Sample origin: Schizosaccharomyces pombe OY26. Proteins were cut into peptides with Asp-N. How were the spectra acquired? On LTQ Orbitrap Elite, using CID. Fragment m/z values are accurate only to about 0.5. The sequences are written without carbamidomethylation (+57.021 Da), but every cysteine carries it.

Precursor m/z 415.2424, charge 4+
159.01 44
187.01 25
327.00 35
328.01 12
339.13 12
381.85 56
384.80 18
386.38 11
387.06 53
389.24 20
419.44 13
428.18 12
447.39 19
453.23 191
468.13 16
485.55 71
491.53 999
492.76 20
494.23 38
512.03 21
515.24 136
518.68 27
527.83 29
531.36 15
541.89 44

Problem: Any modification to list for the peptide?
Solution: No, none to report.

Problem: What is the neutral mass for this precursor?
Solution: The expression (m/z − 1.00728) × 4 evaluates to 1656.940 Da.

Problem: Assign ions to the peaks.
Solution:
y12+++ 453.23
y14+++ +AD 515.24
b2+ +DA 187.01
a2+ 159.01
y13+++ or b9-H2O++ 491.53

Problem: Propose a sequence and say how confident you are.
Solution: DADTLRTILKAKLEA (high)

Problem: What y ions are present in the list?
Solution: y12 and y14.